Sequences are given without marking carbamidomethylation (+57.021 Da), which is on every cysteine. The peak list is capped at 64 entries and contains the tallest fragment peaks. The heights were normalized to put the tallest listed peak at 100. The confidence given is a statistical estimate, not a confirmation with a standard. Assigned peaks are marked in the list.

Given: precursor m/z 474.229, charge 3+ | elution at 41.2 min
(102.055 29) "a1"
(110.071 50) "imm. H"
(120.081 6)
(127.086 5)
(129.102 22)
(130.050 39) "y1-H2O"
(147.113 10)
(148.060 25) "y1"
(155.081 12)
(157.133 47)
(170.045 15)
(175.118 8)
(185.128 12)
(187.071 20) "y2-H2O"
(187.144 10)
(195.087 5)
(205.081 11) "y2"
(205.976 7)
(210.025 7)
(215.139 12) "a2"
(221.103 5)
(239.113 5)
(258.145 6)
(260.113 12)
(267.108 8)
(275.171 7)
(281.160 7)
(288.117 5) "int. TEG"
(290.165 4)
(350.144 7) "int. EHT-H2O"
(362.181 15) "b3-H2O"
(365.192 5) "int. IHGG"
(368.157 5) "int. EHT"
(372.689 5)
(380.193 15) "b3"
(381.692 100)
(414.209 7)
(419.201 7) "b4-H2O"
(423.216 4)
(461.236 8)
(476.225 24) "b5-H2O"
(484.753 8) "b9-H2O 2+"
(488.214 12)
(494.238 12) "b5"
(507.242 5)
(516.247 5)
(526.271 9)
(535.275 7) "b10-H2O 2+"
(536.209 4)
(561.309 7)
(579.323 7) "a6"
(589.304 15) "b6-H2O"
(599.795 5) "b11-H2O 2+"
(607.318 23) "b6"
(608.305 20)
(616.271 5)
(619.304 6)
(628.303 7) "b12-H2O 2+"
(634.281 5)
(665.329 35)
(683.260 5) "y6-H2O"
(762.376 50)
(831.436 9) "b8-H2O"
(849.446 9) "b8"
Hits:
- EIHGGLLEHTEGE (0.99)
Modifications: none
Elemental formula: C60H93N17O23
Backbone bonds with an ion: 6 of 12
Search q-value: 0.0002
Protein: DNA-directed RNA polymerase subunit omega (rpoZ, A0A9R0NVG1)
Residues: 77-89
Taxon: Amycolatopsis mediterranei
Precursor neutral mass: 1419.665 Da
Stretches of unproven order: E1-H3, L7-E8, H9-E11

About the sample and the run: The sample was obtained from Amycolatopsis mediterranei S699. Cells lysed in SDS/DTT buffer with heat-freeze cycles and bead beating, acetone/TCA precipitation, trypsin digestion (in-solution or in-gel), nanoLC C18 reversed-phase with data-dependent MS/MS on an Orbitrap. Recorded for this sample: material: cells. Enzymatic digestion was performed using trypsin. Analysis was carried out on Q Exactive.